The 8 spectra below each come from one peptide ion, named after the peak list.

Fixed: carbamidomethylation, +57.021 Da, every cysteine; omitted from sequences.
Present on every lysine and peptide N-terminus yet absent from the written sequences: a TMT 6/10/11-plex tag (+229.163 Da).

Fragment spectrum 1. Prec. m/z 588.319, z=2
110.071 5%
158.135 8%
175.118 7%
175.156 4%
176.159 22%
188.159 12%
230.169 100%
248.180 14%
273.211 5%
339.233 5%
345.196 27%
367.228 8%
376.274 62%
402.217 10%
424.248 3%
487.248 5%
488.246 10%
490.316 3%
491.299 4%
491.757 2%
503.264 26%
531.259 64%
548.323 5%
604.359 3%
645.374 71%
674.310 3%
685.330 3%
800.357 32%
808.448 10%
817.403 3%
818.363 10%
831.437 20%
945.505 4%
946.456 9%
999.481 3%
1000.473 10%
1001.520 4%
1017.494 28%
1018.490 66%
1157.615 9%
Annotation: 376.274 (y1+ +K) | 491.299 (y2+ +D) | 548.323 (y3+ +G) | 645.374 (y4+ +P) | 831.437 (y6+ +GE) | 345.196 (b1+ +D) | 402.217 (b2+ +G) | 531.259 (b3+ +E) | 685.330 (b5+ +PG) | 800.357 (b6+ +D) | 503.264 (a3+) | 230.169 (whole tag)
Hits:
* DGEPGDK (99%)
Share of listed intensity explained: 61%
Precursor neutral mass: 1174.623 Da
Order taken from the database: none

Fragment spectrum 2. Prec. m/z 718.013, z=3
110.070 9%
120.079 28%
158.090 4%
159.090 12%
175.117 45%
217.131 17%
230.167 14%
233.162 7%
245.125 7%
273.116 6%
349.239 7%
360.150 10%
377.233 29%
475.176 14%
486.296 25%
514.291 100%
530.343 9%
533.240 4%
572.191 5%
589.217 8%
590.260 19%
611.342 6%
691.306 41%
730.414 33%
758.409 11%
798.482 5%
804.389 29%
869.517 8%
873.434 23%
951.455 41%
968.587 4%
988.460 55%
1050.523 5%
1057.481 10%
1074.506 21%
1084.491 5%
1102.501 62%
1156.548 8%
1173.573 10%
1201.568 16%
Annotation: 175.117 (y1+ +R) | 533.240 (y4+ +GWD) | 590.260 (y5+ +G) | 691.306 (y6+ +T) | 804.389 (y7+ +L) | 951.455 (y8+ +F) | 1050.523 (y9+ +V) | 377.233 (b1+ +F) | 514.291 (b2+ +H) | 611.342 (b3+ +P) | 758.409 (b4+ +F) | 873.434 (b5+ +D) | 988.460 (b6+ +D) | 1102.501 (b7+ +N) | 1201.568 (b8+ +V) | 158.090 (y1-NH3+) | 273.116 (y2-NH3+) | 1084.491 (b7-H2O+) | 349.239 (a1+) | 486.296 (a2+) | 730.414 (a4+) | 1074.506 (a7+) | 1173.573 (a8+) | 217.131 (int(PF-CO)) | 245.125 (int(PF)) | 360.150 (int(PFD)) | 475.176 (int(PFDD)) | 589.217 (int(PFDDN)) | 110.070 (imm H) | 120.079 (imm F) | 159.090 (imm W) | 230.167 (whole tag)
Hits:
* FHPFDDNVFLTGGWDR (99%)
Share of listed intensity explained: 93%
Precursor neutral mass: 2151.017 Da
Order taken from the database: G13-D15

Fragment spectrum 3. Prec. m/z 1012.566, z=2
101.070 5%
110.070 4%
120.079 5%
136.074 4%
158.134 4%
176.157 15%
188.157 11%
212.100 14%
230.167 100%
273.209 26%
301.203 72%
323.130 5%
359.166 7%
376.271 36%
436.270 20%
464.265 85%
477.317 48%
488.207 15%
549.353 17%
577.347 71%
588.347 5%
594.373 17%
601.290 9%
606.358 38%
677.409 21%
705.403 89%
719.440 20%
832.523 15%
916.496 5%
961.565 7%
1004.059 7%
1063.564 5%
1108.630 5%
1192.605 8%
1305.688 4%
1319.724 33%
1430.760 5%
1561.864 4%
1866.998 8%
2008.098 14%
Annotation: 376.271 (y1+ +K) | 477.317 (y2+ +T) | 606.358 (y3+ +E) | 719.440 (y4+ +I) | 832.523 (y5+ +L) | 961.565 (y6+ +E) | 1108.630 (y7+ +F) | 1319.724 (y9+ +PN) | 301.203 (b1+ +A) | 464.265 (b2+ +Y) | 577.347 (b3+ +L) | 705.403 (b4+ +Q) | 916.496 (b6+ +PN) | 1063.564 (b7+ +F) | 1192.605 (b8+ +E) | 1305.688 (b9+ +L) | 588.347 (y3-H2O+) | 1430.760 (y10-NH3+) | 273.209 (a1+) | 436.270 (a2+) | 549.353 (a3+) | 677.409 (a4+) | 1004.059 (precursor-NH3++) | 212.100 (int(PN)) | 359.166 (int(PNF)) | 488.207 (int(PNFE)) | 601.290 (int(PNFEL)) | 101.070 (imm Q) | 120.079 (imm F) | 136.074 (imm Y) | 230.167 (whole tag)
Hits:
* AYLQPNFELIETK (90%)
Share of listed intensity explained: 91%
Precursor neutral mass: 2023.117 Da
Order taken from the database: P5-N6

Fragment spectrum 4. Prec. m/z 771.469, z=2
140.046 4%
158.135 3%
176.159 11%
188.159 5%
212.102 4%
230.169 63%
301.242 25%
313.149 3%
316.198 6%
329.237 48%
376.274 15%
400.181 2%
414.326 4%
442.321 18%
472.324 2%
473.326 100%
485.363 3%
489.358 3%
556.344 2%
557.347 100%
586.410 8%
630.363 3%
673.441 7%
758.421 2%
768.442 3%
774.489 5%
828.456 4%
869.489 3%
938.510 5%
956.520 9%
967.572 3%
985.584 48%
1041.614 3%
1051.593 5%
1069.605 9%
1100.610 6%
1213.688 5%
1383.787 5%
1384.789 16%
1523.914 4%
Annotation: 376.274 (y1+ +K) | 473.326 (y2+ +P) | 586.410 (y3+ +L) | 673.441 (y4+ +S) | 774.489 (y5+ +T) | 985.584 (y7+ +PN) | 1100.610 (y8+ +D) | 1213.688 (y9+ +I) | 329.237 (b1+ +V) | 442.321 (b2+ +I) | 557.347 (b3+ +D) | 768.442 (b5+ +PN) | 869.489 (b6+ +T) | 956.520 (b7+ +S) | 1069.605 (b8+ +L) | 967.572 (y7-H2O+) | 938.510 (b7-H2O+) | 1051.593 (b8-H2O+) | 301.242 (a1+) | 414.326 (a2+) | 1041.614 (a8+) | 212.102 (int(PN)) | 313.149 (int(PNT)) | 400.181 (int(PNTS)) | 230.169 (whole tag)
Hits:
* VIDPNTSLPK (99%)
Share of listed intensity explained: 87%
Precursor neutral mass: 1540.923 Da
Order taken from the database: P4-N5

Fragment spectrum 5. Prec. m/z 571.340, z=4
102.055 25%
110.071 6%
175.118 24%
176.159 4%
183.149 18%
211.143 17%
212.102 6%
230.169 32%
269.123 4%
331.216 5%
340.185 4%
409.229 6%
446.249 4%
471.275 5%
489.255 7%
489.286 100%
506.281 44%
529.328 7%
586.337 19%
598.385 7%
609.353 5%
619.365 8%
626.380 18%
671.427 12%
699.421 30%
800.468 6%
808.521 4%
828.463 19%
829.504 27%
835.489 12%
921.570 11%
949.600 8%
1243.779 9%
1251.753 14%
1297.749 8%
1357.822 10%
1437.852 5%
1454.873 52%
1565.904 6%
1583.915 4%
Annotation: 175.118 (y1+ +R) | 409.229 (y3+ +PH) | 506.281 (y4+ +P) | 619.365 (y5+ +L) | 829.504 (y7+ +PL) | 1243.779 (y9+ +GK) | 1357.822 (y10+ +N) | 1454.873 (y11+ +P) | 1583.915 (y12+ +E) | 331.216 (b1+ +T) | 489.286 (b3+ +SA) | 586.337 (b4+ +P) | 699.421 (b5+ +I) | 828.463 (b6+ +E) | 489.255 (y4-NH3+) | 1437.852 (y11-NH3+) | 1565.904 (y12-H2O+) | 471.275 (b3-H2O+) | 671.427 (a5+) | 800.468 (a6+) | 183.149 (int(PI-CO)) | 211.143 (int(PI)) | 212.102 (int(PN)) | 269.123 (int(PNG)) | 340.185 (int(PIE)) | 529.328 (int(NGK)) | 626.380 (int(PNGK)) | 102.055 (imm E) | 110.071 (imm H) | 230.169 (whole tag)
Hits:
* TSAPIEPNGKPLLPPHR (99%)
Share of listed intensity explained: 87%
Precursor neutral mass: 2281.331 Da
Order taken from the database: S2-A3, G9-K10, P11-L12, P15-H16

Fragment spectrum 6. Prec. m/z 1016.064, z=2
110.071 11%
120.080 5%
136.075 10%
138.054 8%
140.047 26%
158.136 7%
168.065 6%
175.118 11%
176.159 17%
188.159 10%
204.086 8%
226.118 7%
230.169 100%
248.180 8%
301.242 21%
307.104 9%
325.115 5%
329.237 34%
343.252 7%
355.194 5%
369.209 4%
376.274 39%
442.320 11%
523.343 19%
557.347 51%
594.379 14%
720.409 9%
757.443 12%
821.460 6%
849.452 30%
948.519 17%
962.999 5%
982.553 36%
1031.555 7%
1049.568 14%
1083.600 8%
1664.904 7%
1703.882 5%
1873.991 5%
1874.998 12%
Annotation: 376.274 (y1+ +K) | 523.343 (y2+ +F) | 594.379 (y3+ +A) | 757.443 (y4+ +Y) | 982.553 (y6+ +PQ) | 1083.600 (y7+ +T) | 329.237 (b1+ +V) | 442.320 (b2+ +L) | 557.347 (b3+ +D) | 720.409 (b4+ +Y) | 849.452 (b5+ +E) | 948.519 (b6+ +V) | 1049.568 (b7+ +T) | 1031.555 (b7-H2O+) | 301.242 (a1+) | 821.460 (a5+) | 226.118 (int(PQ)) | 120.080 (imm F) | 136.075 (imm Y) | 230.169 (whole tag)
Hits:
* VLDYEVTPQYAFK (99%)
Share of listed intensity explained: 72%
Precursor neutral mass: 2030.113 Da
Order taken from the database: P8-Q9

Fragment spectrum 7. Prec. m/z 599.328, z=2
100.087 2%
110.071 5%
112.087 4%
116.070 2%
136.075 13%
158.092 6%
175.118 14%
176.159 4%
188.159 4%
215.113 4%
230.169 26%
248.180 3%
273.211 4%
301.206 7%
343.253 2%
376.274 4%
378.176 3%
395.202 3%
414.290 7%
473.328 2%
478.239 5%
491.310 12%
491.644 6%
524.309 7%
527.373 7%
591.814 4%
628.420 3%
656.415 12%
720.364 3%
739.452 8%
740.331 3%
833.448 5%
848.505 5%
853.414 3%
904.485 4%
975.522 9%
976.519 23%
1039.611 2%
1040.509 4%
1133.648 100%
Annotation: 175.118 (y1+ +R) | 395.202 (y3+ +YG) | 301.206 (b1+ +A) | 414.290 (b2+ +L) | 527.373 (b3+ +L) | 656.415 (b4+ +E) | 158.092 (y1-NH3+) | 215.113 (y2-NH3+) | 378.176 (y3-NH3+) | 478.239 (y4-CH4SO+) | 720.364 (y6-CH4SO+) | 833.448 (y7-CH4SO+) | 739.452 (b5-CH4SO+) | 273.211 (a1+) | 628.420 (a4+) | 112.087 (imm R-NH3) | 136.075 (imm Y) | 230.169 (whole tag)
Hits:
* ALLEM(ox)YGR (99%)
Share of listed intensity explained: 39%
Precursor neutral mass: 1196.641 Da
Order taken from the database: Y6-G7

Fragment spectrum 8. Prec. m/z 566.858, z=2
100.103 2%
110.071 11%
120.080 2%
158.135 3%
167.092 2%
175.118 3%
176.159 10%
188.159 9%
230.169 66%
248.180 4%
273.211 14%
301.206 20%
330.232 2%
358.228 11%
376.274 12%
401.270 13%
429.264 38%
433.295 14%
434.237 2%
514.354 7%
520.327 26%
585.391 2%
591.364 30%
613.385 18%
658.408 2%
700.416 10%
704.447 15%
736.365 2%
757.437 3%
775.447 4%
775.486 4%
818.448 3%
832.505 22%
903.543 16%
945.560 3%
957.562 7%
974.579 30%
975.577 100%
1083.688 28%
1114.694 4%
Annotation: 376.274 (y1+ +K) | 433.295 (y2+ +G) | 520.327 (y3+ +S) | 591.364 (y4+ +A) | 704.447 (y5+ +I) | 775.486 (y6+ +A) | 832.505 (y7+ +G) | 301.206 (b1+ +A) | 358.228 (b2+ +G) | 429.264 (b3+ +A) | 613.385 (b5+ +IA) | 700.416 (b6+ +S) | 757.437 (b7+ +G) | 273.211 (a1+) | 330.232 (a2+) | 401.270 (a3+) | 585.391 (a5+) | 230.169 (whole tag)
Hits:
* AGAIASGK (99%)
Share of listed intensity explained: 56%
Precursor neutral mass: 1131.701 Da
Order taken from the database: none

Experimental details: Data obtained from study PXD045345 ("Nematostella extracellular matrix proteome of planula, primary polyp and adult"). The sample derives from Nematostella vectensis. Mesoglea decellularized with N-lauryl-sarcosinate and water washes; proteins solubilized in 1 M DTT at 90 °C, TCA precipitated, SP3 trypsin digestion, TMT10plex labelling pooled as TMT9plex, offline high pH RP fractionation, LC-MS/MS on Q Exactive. Digestion was done with trypsin. The instrument was Q Exactive.